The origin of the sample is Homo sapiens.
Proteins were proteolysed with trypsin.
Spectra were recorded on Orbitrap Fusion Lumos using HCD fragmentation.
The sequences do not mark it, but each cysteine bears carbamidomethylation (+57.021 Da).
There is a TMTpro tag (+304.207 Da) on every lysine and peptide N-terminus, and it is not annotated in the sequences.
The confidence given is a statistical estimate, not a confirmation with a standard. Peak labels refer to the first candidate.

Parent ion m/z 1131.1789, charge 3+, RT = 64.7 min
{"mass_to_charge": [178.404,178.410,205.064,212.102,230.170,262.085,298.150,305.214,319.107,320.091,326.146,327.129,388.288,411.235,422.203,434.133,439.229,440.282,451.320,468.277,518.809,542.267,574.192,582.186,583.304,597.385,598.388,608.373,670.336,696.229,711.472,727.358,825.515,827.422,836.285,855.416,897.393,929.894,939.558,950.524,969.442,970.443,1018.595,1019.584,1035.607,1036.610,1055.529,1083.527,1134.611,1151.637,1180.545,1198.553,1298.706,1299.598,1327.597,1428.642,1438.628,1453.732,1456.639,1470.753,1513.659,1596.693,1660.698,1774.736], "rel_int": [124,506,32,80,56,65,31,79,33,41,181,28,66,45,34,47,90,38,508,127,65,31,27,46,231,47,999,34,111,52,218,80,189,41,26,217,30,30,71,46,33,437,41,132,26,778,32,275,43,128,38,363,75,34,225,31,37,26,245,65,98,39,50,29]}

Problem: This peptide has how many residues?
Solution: A total of 24 residues.

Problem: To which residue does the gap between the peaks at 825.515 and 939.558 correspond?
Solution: It works out to 114.043, which fits asparagine (N) (residue mass 114.043).

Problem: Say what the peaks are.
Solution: GM[Oxidation] internal = 205.064, PN internal = 212.102, M[Oxidation]N internal = 262.085, cleaved tag = 305.214, GM[Oxidation]N internal = 319.107, M[Oxidation]GD internal = 320.091, PNN internal = 326.146, DPN internal = 327.129, NM[Oxidation]GD internal = 434.133, PNNI internal = 439.229, a1 = 440.282, y1 = 451.320, b1 = 468.277, y6++ = 518.809, b2 = 583.304, y2 = 598.388, b3 = 670.336, y3 = 711.472, b4 = 727.358, y4 = 825.515, a5 = 827.422, b5 = 855.416, y5 = 939.558, b6 = 970.443, y6-NH3 = 1019.584, y6 = 1036.610, a7 = 1055.529, b7 = 1083.527, y7-NH3 = 1134.611, y7 = 1151.637, b8-H2O = 1180.545, b8 = 1198.553, y8 = 1298.706, a9 = 1299.598, b9 = 1327.597, a10 = 1428.642, b10-H2O = 1438.628, y10-NH3 = 1453.732, b10 = 1456.639, y10 = 1470.753, b11 = 1513.659, b12-CH4SO = 1596.693, b12 = 1660.698, b13 = 1774.736

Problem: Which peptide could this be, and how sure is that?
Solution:
- YDSGQDLDEEGM[Oxidation]NM[Oxidation]GDFDPNNIFK 0.99

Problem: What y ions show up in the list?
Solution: y1, y2, y3, y4, y5, y6, y7, y8 and y10.

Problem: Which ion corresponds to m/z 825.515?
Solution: That peak, m/z 825.515, is y4: the last 4 residues (NIFK), charge 1+.

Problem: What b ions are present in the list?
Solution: b1, b2, b3, b4, b5, b6, b7, b8, b9, b10, b11, b12 and b13.